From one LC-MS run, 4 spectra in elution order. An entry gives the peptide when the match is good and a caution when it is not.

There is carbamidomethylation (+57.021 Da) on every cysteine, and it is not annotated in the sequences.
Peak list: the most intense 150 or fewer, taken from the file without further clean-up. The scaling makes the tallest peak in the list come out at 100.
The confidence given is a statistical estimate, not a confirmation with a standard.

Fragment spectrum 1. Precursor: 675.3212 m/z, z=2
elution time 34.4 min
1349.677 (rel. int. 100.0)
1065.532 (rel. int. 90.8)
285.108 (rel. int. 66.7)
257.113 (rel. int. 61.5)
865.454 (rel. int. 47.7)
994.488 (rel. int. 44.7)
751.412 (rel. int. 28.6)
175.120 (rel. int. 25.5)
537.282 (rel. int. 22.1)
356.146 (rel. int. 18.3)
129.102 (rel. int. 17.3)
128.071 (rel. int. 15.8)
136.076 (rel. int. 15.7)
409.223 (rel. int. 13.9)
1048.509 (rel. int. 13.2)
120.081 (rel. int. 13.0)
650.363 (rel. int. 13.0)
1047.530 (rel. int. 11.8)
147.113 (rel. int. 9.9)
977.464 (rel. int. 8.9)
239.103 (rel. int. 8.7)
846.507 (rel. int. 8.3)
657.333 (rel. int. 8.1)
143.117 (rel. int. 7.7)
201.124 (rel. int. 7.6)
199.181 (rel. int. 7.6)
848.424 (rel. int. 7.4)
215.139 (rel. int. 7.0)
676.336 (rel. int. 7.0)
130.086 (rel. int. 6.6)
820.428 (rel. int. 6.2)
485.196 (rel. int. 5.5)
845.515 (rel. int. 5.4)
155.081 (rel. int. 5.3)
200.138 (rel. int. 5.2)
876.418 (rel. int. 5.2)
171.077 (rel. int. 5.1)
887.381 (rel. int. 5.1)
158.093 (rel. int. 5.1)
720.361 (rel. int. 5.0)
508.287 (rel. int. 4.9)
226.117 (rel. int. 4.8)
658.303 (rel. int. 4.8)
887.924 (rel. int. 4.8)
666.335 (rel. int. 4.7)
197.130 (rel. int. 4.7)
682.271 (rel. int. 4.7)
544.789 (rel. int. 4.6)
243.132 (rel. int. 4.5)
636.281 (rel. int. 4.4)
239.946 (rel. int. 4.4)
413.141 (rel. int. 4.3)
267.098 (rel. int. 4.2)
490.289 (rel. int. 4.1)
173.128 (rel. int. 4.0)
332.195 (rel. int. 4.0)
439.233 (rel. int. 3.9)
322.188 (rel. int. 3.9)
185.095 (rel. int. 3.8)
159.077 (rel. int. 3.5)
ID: (+26)-EEAENTLQSFR
Confidence: 90%
Precursor mass error: +1.4 ppm
Bond coverage: 9 of 10
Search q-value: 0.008
Organism: Homo sapiens
Peaks accounted for: y1 +R 175.120, y2 +F 322.188, y3 +S 409.223, y4 +Q 537.282, y5 +L 650.363, y6 +T 751.412, y7 +N 865.454, y8 +E 994.488, y9 +A 1065.532, b2 +(+26)-EE 285.108, b3 +A 356.146, b4 +E 485.196, y1-NH3 158.093, y7-NH3 848.424, y8-NH3 977.464, y9-H2O 1047.530, y9-NH3 1048.509, b2-H2O 267.098, b6-H2O 682.271, a1 128.071, a2 257.113, internal-TL-H2O 197.130, internal-TL 215.139, imm F 120.081

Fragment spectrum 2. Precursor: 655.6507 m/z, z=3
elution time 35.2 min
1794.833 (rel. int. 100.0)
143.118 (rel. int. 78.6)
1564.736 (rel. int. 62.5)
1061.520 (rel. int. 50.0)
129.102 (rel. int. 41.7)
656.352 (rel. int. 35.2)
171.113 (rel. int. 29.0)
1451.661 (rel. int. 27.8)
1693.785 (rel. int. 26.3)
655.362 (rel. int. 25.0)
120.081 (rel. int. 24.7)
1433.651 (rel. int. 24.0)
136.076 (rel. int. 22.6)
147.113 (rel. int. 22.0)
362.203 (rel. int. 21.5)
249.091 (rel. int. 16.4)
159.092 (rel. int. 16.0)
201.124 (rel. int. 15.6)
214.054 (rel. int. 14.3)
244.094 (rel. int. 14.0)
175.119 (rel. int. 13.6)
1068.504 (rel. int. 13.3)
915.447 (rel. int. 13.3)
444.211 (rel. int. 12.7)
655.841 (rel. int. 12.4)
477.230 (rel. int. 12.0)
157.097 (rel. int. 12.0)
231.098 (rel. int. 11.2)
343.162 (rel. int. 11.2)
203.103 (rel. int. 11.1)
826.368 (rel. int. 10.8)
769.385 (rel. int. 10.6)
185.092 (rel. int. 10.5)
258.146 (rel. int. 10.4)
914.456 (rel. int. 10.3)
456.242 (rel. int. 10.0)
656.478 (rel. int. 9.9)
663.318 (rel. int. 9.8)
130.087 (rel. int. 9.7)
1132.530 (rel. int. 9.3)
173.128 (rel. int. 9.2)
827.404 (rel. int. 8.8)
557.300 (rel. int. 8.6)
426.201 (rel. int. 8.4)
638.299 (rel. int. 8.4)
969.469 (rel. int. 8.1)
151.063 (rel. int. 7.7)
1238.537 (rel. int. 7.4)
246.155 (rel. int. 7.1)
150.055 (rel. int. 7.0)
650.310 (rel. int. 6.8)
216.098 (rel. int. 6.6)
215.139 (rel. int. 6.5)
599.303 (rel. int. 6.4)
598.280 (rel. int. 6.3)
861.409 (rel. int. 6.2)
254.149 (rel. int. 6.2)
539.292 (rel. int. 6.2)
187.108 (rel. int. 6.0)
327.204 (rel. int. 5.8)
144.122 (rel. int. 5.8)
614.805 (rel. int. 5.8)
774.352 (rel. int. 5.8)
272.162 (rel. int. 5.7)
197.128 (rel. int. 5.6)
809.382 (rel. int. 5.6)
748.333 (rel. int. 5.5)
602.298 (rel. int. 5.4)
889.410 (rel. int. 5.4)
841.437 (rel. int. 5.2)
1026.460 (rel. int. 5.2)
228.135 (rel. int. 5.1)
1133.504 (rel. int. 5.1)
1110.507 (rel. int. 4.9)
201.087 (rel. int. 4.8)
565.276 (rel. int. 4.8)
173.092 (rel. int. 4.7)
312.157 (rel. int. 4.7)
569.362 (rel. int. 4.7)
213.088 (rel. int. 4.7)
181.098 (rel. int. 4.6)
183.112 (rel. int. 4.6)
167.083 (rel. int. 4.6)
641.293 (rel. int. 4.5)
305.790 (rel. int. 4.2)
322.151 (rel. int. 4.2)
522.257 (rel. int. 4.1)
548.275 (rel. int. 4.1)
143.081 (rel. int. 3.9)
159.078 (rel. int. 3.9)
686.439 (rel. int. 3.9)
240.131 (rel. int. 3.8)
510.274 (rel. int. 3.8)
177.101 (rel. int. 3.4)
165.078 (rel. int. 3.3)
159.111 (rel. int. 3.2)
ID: AVTELGRPDAEYWN(deam)SQK
Confidence: 98%
Precursor mass error: +1.4 ppm
Bond coverage: 11 of 16
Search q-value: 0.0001
Peaks accounted for: y1 +K 147.113, y3 +SQ 362.203, y4 +N(deam) 477.230, y5 +W 663.318, y6 +Y 826.368, y8 +AE 1026.460, y10 +PD 1238.537, y12 +GR 1451.661, y13 +L 1564.736, y14 +E 1693.785, y15 +T 1794.833, b2 +AV 171.113, b3 +T 272.162, y1-H2O 129.102, y1-NH3 130.087, y2-NH3 258.146, y3-NH3^2 173.092, y12-H2O 1433.651, y13-NH3^2 774.352, y15-NH3^2 889.410, b3-H2O 254.149, a2 143.118, internal-VT-CO 173.128, internal-VT-H2O 183.112, internal-PD-CO 185.092, internal-AE 201.087, internal-VT 201.124, internal-TE-CO 203.103, internal-PD 213.088, internal-SQ 216.098, internal-TE 231.098, imm Y 136.076, imm W 159.092, a2 isotope 144.122

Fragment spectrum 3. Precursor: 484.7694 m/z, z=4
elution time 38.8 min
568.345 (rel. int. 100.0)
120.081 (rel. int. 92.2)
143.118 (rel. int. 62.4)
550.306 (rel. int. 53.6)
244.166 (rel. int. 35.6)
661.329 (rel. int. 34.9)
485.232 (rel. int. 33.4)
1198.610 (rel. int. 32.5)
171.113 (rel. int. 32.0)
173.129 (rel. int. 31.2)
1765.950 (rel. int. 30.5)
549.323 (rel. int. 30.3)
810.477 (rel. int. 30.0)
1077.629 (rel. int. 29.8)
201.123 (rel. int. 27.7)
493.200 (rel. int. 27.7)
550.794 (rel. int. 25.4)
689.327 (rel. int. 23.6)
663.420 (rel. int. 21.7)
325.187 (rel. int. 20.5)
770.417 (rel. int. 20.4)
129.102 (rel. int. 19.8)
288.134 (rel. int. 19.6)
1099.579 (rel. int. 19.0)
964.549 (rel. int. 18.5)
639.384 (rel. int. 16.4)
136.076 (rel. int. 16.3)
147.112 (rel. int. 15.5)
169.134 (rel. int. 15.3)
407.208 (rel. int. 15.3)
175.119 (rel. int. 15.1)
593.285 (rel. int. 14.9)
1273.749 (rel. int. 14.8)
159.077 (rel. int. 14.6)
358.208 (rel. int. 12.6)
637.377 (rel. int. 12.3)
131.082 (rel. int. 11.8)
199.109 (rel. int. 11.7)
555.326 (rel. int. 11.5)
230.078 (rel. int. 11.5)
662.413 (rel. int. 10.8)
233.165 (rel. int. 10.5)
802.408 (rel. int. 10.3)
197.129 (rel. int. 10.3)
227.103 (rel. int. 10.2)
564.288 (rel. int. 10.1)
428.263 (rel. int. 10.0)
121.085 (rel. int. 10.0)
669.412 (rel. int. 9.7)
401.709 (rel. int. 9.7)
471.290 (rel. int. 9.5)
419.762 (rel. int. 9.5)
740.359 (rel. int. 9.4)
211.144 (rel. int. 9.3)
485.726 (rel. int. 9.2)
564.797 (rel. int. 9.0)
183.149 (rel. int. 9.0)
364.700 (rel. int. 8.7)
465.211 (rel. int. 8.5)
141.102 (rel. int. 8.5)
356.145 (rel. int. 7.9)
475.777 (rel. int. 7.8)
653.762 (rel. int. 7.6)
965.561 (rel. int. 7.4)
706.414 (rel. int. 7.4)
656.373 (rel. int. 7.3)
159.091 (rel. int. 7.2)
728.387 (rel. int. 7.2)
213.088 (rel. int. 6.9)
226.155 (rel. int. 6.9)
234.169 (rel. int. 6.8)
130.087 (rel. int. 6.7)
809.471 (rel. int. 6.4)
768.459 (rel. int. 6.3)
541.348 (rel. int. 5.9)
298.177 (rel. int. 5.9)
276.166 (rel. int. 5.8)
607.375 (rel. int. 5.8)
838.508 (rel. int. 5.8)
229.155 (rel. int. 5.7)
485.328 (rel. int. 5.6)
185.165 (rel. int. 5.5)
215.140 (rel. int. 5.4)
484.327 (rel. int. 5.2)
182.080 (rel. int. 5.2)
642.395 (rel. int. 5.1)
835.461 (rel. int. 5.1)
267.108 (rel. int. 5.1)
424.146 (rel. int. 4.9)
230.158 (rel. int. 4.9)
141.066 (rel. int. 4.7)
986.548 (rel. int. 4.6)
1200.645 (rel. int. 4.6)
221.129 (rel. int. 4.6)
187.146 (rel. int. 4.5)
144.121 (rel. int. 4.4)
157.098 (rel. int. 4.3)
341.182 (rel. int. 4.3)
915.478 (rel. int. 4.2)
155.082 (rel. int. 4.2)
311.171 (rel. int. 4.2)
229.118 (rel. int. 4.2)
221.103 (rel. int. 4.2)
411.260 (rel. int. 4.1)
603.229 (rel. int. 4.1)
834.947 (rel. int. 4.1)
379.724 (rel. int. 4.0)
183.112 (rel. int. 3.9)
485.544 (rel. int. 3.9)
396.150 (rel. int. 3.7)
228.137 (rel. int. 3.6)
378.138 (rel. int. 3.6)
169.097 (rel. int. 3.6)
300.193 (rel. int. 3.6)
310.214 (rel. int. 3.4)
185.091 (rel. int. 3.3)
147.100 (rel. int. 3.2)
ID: VAPEEHPVLLT(-h2o)EAPLNPK
Confidence: 55%
Competing matches: VAPEEHPVLLTE(-h2o)APLNPK 30%
Peaks accounted for for the first candidate: y1 +K 147.112, y2 +P 244.166, y3 +N 358.208, y4 +L 471.290, y5 +P 568.345, y6 +A 639.384, y9 +LT(-h2o)E 964.549, y10 +L 1077.629, y12 +PV 1273.749, y12^2 637.377, y14^2 +EH 770.417, y15^2 +E 834.947, y16 +P 1765.950, b2 +VA 171.113, y1-H2O 129.102, y1-NH3 130.087, y2-H2O 226.155, y3-NH3 341.182, y5-NH3^2 276.166, a2 143.118, internal-PVL 310.214, internal-PLN 325.187, internal-PEE 356.145, internal-EEH-H2O 378.138, internal-EEH 396.150, internal-PEEH 493.200, internal-PEEHPV 689.327, a2 isotope 144.121

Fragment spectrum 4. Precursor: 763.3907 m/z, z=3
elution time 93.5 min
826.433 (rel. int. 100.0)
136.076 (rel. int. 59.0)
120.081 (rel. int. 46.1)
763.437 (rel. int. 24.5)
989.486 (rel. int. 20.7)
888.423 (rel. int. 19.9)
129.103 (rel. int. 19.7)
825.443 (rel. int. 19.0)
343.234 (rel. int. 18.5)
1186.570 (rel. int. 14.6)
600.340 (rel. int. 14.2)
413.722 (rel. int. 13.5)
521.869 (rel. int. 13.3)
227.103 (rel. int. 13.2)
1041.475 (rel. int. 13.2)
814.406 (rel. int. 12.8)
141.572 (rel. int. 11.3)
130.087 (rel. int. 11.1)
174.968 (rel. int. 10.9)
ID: DGTVLCELINALYPEGQ(deam)APVK
Confidence: 85%
Precursor mass error: +4.2 ppm
Bond coverage: 6 of 20
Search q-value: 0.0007
Organism: Homo sapiens
Peaks accounted for: y3 +PVK 343.234, y6 +GQ(deam)A 600.340, y8 +PE 826.433, y8^2 413.722, y9 +Y 989.486, b8 888.423, b11 +INA 1186.570, y1-H2O 129.103, y1-NH3 130.087, internal-PE 227.103, imm Y 136.076

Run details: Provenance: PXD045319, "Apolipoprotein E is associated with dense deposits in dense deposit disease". The sample was prepared from Homo sapiens. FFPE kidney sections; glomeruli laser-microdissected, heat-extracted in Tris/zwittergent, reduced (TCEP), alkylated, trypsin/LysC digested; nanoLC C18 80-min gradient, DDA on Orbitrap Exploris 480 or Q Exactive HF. Peptides were produced with trypsin as the protease.